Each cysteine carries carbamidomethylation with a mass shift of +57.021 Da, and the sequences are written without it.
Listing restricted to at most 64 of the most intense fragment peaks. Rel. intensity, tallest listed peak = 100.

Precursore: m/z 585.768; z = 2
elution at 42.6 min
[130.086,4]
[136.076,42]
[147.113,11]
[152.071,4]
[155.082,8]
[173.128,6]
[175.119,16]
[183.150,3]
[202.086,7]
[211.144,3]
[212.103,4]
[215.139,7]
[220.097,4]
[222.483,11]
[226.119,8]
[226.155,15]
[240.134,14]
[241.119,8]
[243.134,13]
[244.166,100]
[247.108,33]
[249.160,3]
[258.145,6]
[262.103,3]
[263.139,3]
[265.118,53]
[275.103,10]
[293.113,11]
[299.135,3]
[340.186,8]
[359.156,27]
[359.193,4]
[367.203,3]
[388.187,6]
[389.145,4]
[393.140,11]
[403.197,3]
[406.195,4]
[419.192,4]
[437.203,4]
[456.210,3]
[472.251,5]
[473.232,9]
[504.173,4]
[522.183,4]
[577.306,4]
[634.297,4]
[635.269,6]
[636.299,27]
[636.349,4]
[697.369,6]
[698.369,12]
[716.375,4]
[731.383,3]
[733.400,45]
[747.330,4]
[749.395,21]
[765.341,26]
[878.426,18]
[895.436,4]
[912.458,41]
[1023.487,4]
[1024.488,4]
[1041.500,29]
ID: EYLEYNDPK (99%)
PTMs: none
Formula: C53H75N11O19
Bond coverage: 7 of 8
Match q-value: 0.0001
From protein: Light-regulated protein (KK1_018127, A0A151T914)
Position in protein: 103-111
Taxon: Cajanus cajan
Ions assigned:
| m/z | ion |
|---|---|
| 147.113 | y1 |
| 244.166 | y2 |
| 359.193 | y3 |
| 473.232 | y4 |
| 636.299 | y5 |
| 765.341 | y6 |
| 878.426 | y7 |
| 293.113 | b2 |
| 406.195 | b3 |
| 130.086 | y1-NH3 |
| 226.155 | y2-H2O |
| 456.210 | y4-NH3 |
| 747.330 | y6-H2O |
| 1023.487 | y8-H2O |
| 275.103 | b2-H2O |
| 388.187 | b3-H2O |
| 265.118 | a2 |
| 215.139 | internal-LE-CO |
| 243.134 | internal-LE |
| 393.140 | internal-YND |
| 522.183 | internal-EYND |
| 136.076 | imm Y |
| 1024.488 | y8-H2O 13C |

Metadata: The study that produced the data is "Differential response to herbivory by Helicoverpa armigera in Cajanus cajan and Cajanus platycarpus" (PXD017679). Organism(s): Cajanus cajan. The sample: material: leaf. Proteins were cut into peptides with trypsin. Which instrument? Q Exactive HF.